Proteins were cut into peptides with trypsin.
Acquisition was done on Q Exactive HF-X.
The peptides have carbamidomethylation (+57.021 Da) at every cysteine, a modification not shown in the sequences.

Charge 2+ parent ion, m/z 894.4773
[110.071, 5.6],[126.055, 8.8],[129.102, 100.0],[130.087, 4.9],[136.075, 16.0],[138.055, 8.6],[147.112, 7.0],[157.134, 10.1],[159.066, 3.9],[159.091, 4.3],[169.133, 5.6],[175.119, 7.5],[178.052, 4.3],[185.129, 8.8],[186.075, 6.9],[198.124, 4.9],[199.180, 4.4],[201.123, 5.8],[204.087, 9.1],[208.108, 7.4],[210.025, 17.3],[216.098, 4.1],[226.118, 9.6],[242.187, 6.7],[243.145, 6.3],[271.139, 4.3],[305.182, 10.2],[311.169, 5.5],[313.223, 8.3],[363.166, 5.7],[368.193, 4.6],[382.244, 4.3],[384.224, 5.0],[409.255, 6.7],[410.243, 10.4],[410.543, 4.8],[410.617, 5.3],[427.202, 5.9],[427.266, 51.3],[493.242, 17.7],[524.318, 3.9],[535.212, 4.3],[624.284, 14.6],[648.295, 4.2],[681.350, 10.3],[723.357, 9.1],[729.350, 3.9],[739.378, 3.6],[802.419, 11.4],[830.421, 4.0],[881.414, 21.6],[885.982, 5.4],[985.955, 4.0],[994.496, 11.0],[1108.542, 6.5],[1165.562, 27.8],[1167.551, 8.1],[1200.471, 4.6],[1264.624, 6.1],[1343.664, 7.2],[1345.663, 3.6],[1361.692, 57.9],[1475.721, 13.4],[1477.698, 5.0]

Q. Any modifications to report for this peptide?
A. No.

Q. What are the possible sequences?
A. ALKNPVGNLGTVMGMGTK
How sure: 99%
Next best: -

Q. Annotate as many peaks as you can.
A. 129.102: y1-H2O, 130.087: y1-NH3, 147.112: y1, 157.134: a2, 185.129: b2, 201.123: int TV, 242.187: int LK, 243.145: int KN, 271.139: int VGN, 305.182: y3, 311.169: int NPV, 313.223: b3, 368.193: int NPVG, 384.224: int VGNL, 409.255: b4-H2O, 410.243: b4-NH3, 427.266: b4, 493.242: y5, 524.318: b5, 624.284: y6, 681.350: y14^2+, 723.357: y7, 802.419: y16^2+, 881.414: y9, 994.496: y10, 1108.542: y11, 1165.562: y12, 1264.624: y13, 1343.664: y14-H2O, 1361.692: y14, 1475.721: y15

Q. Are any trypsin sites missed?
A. 1, namely after K3.

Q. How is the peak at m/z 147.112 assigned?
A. m/z 147.112 is assigned as y1, that is, the last residue (K), charge 1+.

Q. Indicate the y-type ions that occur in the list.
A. y1, y3, y5, y6, y7, y9, y10, y11, y12, y13, y14, y15 and y16.

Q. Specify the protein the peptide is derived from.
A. Very long-chain specific acyl-CoA dehydrogenase, mitochondrial (DPMN_134147, A0A9D4FVQ1, Dreissena polymorpha), residues 169 to 186.